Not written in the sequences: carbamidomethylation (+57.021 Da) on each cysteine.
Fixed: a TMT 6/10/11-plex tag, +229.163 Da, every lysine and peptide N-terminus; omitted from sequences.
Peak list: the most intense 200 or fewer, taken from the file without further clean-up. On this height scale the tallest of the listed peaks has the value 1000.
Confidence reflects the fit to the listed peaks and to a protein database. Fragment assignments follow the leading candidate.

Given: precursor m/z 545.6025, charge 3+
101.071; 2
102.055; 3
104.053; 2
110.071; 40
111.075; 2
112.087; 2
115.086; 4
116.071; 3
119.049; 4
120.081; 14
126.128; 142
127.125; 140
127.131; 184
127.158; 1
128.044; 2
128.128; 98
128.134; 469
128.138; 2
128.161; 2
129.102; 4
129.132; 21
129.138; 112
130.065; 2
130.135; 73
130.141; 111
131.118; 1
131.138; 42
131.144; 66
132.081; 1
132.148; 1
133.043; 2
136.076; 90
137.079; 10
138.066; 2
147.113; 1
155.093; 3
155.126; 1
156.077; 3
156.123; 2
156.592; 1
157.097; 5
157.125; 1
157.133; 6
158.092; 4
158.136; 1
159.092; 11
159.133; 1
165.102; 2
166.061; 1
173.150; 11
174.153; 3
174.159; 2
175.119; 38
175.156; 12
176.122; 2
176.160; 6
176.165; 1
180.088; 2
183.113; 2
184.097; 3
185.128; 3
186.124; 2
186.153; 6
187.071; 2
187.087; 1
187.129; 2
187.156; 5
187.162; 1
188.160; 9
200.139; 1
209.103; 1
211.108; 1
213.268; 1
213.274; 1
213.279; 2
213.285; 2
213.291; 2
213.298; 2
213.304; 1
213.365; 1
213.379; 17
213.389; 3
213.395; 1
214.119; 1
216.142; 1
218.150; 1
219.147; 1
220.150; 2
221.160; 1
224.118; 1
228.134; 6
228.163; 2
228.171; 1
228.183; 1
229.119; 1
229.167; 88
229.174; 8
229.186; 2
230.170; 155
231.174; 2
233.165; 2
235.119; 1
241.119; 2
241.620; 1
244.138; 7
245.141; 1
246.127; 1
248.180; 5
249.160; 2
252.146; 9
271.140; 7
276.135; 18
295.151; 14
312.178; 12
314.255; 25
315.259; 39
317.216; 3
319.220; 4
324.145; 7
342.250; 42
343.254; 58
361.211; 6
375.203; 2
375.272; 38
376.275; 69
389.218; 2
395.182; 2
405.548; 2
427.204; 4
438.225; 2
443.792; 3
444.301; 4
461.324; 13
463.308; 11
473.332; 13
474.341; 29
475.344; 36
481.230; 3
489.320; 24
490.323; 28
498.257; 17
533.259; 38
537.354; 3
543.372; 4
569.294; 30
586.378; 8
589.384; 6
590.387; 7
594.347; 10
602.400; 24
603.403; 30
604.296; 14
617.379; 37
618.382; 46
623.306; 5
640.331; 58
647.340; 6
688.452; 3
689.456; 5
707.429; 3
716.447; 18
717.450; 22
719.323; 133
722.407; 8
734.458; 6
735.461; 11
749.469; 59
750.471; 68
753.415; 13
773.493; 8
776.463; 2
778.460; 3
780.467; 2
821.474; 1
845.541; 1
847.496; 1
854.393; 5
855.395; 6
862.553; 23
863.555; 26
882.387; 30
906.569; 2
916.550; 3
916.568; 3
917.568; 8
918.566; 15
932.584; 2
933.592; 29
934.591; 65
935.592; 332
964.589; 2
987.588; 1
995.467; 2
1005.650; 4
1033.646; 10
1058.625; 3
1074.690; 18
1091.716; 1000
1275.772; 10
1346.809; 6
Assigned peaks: imm(M) 104.053 | imm(H) 110.071 | imm(H) 13C 111.075 | imm(R-NH3) 112.087 | reporter ion 126.128 | reporter ion 127.125 | reporter ion 127.131 | reporter ion 128.128 | reporter ion 128.134 | reporter ion 128.138 | reporter ion 129.132 | reporter ion 129.138 | reporter ion 130.135 | reporter ion 130.141 | reporter ion 131.138 | reporter ion 131.144 | reporter ion 13C 132.148 | imm(Y) 136.076 | imm(Y) 13C 137.079 | y2²⁺ 156.592 | y1-NH3 158.092 | imm(W) 159.092 | y1 175.119 | y1 13C 176.122 | intact tag 230.170 | intact tag 13C 231.174 | y3-NH3²⁺ 241.119 | y2-NH3 295.151 | y2 312.178 | b1 361.211 | y3-NH3 481.230 | y3 498.257 | b3 533.259 | y4 569.294 | b4 604.296 | y5-NH3 623.306 | y5 640.331 | b5 719.323 | y6 753.415 | a6 854.393 | b6 882.387 | b7 995.467
Top hit: MGDADYLAAWHR
Match confidence: 99%
Formula: C70[13C]4H108N19[15N]O20S | Monoisotopic mass: 1633.7874 Da | Explained intensity: 44% | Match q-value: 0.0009 | Protein: Protein deacetylase HDAC6 (HDAC6, Q9UBN7) | Observed mass: 1633.786 Da | Order not shown by the fragments: G2-D3

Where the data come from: The sample analysed here came from Homo sapiens. The sample: material: esophageal biopsy; multiplexed: Barrett's esophagus, paired adjacent normal and non-Barrett's control biopsies. The digestion used trypsin. Instrument of acquisition: Q Exactive HF-X. Note that fragments of known charge are reported as if singly charged.